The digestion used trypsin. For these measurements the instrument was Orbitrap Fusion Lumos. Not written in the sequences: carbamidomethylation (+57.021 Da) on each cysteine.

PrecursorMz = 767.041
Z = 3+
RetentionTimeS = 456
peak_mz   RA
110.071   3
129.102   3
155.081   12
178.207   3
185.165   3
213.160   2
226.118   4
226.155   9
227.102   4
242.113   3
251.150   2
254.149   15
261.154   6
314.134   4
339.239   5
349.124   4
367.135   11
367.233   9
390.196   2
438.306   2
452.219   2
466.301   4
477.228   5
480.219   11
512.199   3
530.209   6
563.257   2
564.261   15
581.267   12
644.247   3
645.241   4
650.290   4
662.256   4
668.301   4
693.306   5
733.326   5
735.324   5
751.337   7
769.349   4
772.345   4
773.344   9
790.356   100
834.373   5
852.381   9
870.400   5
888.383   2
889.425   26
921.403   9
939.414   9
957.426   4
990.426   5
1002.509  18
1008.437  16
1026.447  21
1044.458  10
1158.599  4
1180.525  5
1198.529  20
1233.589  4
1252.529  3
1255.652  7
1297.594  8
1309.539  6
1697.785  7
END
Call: NDHLTSTTSSPGVIVPESSENK
Probability correct: 99%
Also possible: none
Theoretical neutral mass: 2298.0975 Da
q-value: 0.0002
Observed mass: 2298.101 Da
Stretches of unproven order: N1-H3, N21-K22
Assigned peaks:
261.154 → y(2)
390.196 → y(3)
477.228 → y(4)
564.261 → y(5)
693.306 → y(6)
790.356 → y(7)
889.425 → y(8)
1002.509 → y(9)
1158.599 → y(11)
1255.652 → y(12)
367.135 → b(3)
480.219 → b(4)
581.267 → b(5)
668.301 → b(6)
769.349 → b(7)
870.400 → b(8)
957.426 → b(9)
1044.458 → b(10)
1198.529 → b(12)
1297.594 → b(13)
129.102 → y(1)-18
772.345 → y(7)-18
349.124 → b(3)-18
563.257 → b(5)-18
650.290 → b(6)-18
751.337 → b(7)-18
852.381 → b(8)-18
939.414 → b(9)-18
1026.447 → b(10)-18
1180.525 → b(12)-18
155.081 → internal PG
185.165 → internal VI-28
213.160 → internal VI
227.102 → internal PE
242.113 → internal SPG
251.150 → internal HL
254.149 → internal PGV
314.134 → internal PES
367.233 → internal PGVI
466.301 → internal PGVIV
530.209 → internal PESSE
644.247 → internal PESSEN
110.071 → immonium H